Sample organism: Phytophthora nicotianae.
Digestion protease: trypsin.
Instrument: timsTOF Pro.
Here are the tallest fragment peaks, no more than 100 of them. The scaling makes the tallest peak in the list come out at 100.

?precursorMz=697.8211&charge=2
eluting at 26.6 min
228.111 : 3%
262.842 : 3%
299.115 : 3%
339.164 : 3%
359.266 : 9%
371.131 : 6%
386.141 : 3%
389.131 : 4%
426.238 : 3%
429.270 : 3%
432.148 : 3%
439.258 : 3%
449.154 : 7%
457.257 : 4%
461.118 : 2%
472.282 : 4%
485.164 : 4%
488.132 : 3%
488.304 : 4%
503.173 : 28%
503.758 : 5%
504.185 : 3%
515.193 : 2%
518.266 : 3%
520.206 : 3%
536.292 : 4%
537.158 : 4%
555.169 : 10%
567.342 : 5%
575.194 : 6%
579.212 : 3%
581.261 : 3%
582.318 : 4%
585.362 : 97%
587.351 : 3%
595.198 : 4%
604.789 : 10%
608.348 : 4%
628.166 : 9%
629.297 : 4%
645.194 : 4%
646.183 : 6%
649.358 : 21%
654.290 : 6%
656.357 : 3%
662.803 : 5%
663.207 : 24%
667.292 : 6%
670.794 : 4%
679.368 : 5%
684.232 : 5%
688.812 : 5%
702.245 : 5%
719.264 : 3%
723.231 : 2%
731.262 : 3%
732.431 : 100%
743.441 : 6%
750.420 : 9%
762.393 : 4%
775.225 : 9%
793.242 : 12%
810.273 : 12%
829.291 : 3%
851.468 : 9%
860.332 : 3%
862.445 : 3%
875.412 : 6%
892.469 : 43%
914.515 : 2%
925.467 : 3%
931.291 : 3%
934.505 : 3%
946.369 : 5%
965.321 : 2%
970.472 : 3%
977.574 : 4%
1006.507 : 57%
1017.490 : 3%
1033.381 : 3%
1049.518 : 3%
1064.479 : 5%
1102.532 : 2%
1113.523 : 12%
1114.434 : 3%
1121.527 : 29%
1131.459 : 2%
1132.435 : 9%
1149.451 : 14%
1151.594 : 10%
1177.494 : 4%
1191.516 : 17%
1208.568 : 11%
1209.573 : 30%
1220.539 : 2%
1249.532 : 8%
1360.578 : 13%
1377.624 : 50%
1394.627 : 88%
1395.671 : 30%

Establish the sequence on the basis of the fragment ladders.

With m/z 697.8211 and charge 2+, the precursor has a neutral mass of 1393.628 Da.

y-ion series, C-terminus onward, starting at 19.018 (water plus a proton):
y 359.266: +340.248 = a gap of unknown composition
y 488.304: +129.038 = E
y 585.362: +97.058 = P
y 732.431: +147.069 = F
y 892.469: +160.038 = C(+57.02)
y 1006.507: +114.038 = N
y 1121.527: +115.020 = D
y 1208.568: +87.041 = S
Remainder from the last y ion to MH+: 186.07 = a mass that would fit W, or A + D, or E + G

Take a proton (1.007) as the start and read the b series from the N-terminus:
b 389.131: +388.124 = a gap of unknown composition
b 503.173: +114.042 = N
b 663.207: +160.034 = C(+57.02)
b 810.273: +147.066 = F
b 1149.451: +339.178 = a gap of unknown composition
How far from the last b ion to MH+ minus water? 227.17 = a mass that would fit K + V

The complement of y 359.266 lies 113.07 from b 1149.451: L/I

So far the sequence reads [186.07]SDNC[+57.0215]FPEL[227.17], with masses in place of the unread parts. L stands for leucine or isoleucine, which have the same mass.

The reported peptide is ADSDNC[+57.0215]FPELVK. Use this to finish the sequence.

Gap 186.07 -> AD (186.064)
Gap 227.17 -> VK (227.163)
Peptide mass: 1393.618 Da (calculated).

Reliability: very strong
Annotated peaks:
359.27,y3
389.13,b4
439.26,int(PELV)
485.16,b5-18
488.30,y4
503.17,b5
503.76,y8^2
567.34,y5-18
585.36,y5
604.79,y10^2
645.19,b6-18
646.18,b6-17
663.21,b6
688.81,precursor-18^2
732.43,y6
793.24,b7-17
810.27,b7
892.47,y7
1006.51,y8
1121.53,y9
1131.46,b10-18
1132.44,b10-17
1149.45,b10
1208.57,y10
1394.63,precursor